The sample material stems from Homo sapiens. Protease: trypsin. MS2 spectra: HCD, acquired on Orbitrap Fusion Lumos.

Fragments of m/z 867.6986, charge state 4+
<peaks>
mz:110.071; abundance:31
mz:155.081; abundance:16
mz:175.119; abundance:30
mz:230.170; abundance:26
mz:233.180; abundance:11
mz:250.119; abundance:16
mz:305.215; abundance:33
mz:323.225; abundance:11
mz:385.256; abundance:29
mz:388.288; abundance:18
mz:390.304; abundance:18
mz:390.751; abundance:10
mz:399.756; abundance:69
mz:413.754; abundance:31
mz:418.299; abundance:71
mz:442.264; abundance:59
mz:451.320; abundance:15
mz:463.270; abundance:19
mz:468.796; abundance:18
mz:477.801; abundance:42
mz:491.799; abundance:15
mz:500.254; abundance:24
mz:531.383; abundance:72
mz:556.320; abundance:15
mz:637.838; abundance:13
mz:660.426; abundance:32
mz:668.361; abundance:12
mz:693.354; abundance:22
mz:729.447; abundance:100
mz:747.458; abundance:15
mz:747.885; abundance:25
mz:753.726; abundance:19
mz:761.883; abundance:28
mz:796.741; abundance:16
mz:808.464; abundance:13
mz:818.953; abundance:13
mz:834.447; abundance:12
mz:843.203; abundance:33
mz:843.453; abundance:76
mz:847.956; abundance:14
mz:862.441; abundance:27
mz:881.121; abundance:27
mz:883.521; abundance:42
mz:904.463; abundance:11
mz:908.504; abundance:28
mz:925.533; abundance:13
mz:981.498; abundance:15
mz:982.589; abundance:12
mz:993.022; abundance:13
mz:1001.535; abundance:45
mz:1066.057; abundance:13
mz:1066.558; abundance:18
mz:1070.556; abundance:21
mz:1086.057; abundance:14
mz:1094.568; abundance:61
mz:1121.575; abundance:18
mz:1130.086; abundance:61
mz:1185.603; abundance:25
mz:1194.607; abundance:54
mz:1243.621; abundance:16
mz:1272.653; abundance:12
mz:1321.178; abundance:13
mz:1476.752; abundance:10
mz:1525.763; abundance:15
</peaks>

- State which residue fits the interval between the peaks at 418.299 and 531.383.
  The residue mass of leucine or isoleucine (L/I) is 113.084, which matches the gap of 113.084.

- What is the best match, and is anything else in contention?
  - (tmtpro)-LLES(ph)PGVEAGEGEAEK(tmtpro)EEAGAQGRPLR - high, 99%

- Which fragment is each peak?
  729.447	b(4)-98
843.453	precursor-98^4 M+1
531.383	b(2)
418.299	b(1)
1130.086	y(19)^2
1094.568	y(18)^2
1194.607	y(20)^2
1001.535	y(16)^2
883.521	b(6)-98
305.215	tag ion
843.203	precursor-98^4
660.426	b(3)
175.119	y(1)
385.256	y(3)
908.504	y(14)^2
881.121	y(23)^3
1185.603	y(20)-18^2
463.270	y(9)^2
753.726	y(19)^3
390.304	a(1)
1121.575	y(19)-17^2
1066.558	y(17)^2 M+1
796.741	y(20)^3
155.081	PG internal
981.498	b(6)
1086.057	y(18)-17^2
1321.178	y(23)^2
993.022	y(16)-17^2
808.464	y(12)^2
925.533	y(9)
1066.057	y(17)^2
982.589	b(7)-98
1272.653	y(22)^2
1476.752	y(26)-98^2

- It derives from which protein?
  Phostensin (PPP1R18, Q6NYC8), residues 365 to 391.